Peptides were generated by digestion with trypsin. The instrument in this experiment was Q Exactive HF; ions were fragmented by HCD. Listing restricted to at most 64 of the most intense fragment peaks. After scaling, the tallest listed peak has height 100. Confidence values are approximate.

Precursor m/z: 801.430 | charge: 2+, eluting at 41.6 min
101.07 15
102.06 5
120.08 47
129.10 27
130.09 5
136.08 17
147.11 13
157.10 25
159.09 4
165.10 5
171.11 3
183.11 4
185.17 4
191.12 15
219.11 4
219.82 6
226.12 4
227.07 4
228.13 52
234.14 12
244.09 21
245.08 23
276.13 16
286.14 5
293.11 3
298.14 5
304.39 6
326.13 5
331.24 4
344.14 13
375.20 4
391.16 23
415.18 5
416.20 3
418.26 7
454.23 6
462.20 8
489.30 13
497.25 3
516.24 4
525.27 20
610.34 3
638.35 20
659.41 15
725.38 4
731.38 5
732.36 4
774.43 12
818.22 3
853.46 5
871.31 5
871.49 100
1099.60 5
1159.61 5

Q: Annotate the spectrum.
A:
871.49  y9
120.08  Imm-F
129.10  y1-H2O
525.27  internal-PN[Deamidated]GLAA
659.41  y7
489.30  y5
147.11  y1
774.43  y8
234.14  y2
418.26  y4
454.23  internal-PN[Deamidated]GLA
130.09  y1-NH3
853.46  y9-H2O
286.14  internal-N[Deamidated]GL
1099.60  y11
731.38  b7
171.11  b2

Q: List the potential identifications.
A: GLAFNDIPN[Deamidated]GLAAISK (confident, 99%)